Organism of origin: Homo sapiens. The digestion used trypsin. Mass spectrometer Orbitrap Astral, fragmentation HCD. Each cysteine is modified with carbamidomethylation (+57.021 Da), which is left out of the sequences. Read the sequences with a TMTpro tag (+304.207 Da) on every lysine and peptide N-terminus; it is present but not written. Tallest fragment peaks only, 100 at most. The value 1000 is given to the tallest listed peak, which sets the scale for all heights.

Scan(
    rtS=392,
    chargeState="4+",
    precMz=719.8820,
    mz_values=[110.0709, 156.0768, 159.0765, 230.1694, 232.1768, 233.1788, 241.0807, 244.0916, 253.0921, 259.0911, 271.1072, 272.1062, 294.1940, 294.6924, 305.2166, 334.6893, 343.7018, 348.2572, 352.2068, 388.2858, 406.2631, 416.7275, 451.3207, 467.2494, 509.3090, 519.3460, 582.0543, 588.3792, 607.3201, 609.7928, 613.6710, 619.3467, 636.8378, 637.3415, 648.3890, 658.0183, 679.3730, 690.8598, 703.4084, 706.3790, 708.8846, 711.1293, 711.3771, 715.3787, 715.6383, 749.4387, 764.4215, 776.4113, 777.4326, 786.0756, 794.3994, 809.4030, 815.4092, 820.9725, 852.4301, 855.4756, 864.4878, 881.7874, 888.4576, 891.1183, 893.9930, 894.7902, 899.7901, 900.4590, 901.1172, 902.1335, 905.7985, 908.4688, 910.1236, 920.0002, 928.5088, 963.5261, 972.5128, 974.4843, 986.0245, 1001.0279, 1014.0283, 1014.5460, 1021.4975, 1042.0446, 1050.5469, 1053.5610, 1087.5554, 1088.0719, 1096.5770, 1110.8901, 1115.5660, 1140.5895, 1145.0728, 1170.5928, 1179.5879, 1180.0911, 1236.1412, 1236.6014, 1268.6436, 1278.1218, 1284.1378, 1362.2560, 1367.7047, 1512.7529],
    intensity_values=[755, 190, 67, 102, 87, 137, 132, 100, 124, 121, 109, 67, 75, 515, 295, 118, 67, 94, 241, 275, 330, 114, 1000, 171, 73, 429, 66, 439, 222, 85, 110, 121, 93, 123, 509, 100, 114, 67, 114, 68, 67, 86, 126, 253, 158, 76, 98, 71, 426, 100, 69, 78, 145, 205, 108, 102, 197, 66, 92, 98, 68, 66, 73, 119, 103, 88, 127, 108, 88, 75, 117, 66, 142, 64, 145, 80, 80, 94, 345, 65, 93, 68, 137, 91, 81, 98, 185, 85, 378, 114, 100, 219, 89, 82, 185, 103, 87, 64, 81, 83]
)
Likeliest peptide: TLEEEDQSIVRPLETEN[+0.9840]HK
Confidence in the match: secure, 99%
Calculated mass: 2875.5060 Da
Precursor mass error: -2.5 ppm
Explained intensity: 65%
Source protein: Nestin (NES, P48681)
Protein's organism: Homo sapiens
Neutral mass: 2875.499 Da
Stretches of unproven order: V10-R11, P12-E14
Annotation:
110.0709	imm(H)
241.0807	int(EE-18)
244.0916	int(DQ)
253.0921	int(N[+0.9840]H)
259.0911	int(EE)
294.6924	y2(2+)
305.2166	tag ion
352.2068	y3(2+)
406.2631	b1
416.7275	y4(2+)
451.3207	y1
467.2494	y5(2+)
519.3460	b2
588.3792	y2
619.3467	y13(3+)
636.8378	y8(2+)
637.3415	y8(2+) M+1
648.3890	b3
703.4084	y3
706.3790	y9-17(2+)
715.3787	prec-18(4+)
715.6383	prec-17(4+)
749.4387	a4
764.4215	y10(2+)
777.4326	b4
794.3994	b11-17(2+)
809.4030	b18(3+)
815.4092	y4-17
820.9725	y11(2+)
855.4756	y12-18(2+)
864.4878	y12(2+)
888.4576	b5-18
920.0002	y13-17(2+)
928.5088	y13(2+)
972.5128	b14(2+)
986.0245	y14(2+)
1014.0283	b15-18(2+)
1021.4975	b6
1042.0446	y15-17(2+)
1050.5469	y15(2+)
1087.5554	b16(2+)
1145.0728	b17(2+)
1170.5928	y17-18(2+)
1179.5879	y17(2+)
1180.0911	y17(2+) M+1
1236.1412	y18(2+)
1236.6014	b8